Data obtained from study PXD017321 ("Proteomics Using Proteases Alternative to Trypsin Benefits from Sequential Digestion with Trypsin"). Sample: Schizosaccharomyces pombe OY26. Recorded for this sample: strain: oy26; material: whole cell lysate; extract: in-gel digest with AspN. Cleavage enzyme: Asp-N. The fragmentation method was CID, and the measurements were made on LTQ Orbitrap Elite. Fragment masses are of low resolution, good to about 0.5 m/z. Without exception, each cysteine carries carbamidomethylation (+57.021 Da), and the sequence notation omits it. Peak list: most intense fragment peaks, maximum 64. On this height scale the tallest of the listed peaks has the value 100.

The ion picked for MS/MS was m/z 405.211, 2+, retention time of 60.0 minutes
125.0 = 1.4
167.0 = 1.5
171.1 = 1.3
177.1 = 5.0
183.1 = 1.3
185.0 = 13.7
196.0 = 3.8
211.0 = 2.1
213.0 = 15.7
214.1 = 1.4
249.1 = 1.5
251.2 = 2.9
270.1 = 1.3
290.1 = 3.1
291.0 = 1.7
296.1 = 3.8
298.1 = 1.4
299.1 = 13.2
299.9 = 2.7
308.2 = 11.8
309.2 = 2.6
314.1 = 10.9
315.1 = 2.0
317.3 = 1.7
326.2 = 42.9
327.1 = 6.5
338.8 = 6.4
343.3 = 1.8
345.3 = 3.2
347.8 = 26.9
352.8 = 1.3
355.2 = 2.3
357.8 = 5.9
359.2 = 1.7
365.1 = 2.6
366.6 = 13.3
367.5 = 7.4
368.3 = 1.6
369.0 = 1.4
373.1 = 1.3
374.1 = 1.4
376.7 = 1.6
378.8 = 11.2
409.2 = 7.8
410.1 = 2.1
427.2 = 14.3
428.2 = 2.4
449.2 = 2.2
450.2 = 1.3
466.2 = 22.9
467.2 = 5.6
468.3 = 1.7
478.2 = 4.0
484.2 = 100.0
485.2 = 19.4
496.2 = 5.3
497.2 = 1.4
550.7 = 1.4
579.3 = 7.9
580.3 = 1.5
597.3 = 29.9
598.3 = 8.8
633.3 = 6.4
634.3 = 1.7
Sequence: DPLGIHTG - 99%
PTMs: none
Elemental formula: C35H56N10O12
Theoretical neutral mass: 808.4079 Da
Cleavages seen: 6 of 7
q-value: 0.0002
Measured neutral mass: 808.407 Da
Peak annotations:
m/z 177.1: y2
m/z 185.0: a2
m/z 213.0: b2
m/z 296.1: y3-18
m/z 299.1: y6^2
m/z 308.2: b3-18
m/z 314.1: y3
m/z 326.2: b3
m/z 347.8: y7^2
m/z 355.2: a4
m/z 365.1: b4-18
m/z 409.2: y4-18
m/z 410.1: y4-18 iso1
m/z 427.2: y4
m/z 428.2: y4 iso1
m/z 466.2: y5-18
m/z 467.2: y5-18 iso1
m/z 478.2: b5-18
m/z 484.2: y5
m/z 485.2: y5 iso1
m/z 496.2: b5
m/z 497.2: b5 iso1
m/z 579.3: y6-18
m/z 580.3: y6-18 iso1
m/z 597.3: y6
m/z 598.3: y6 iso1
m/z 633.3: b6
m/z 634.3: b6 iso1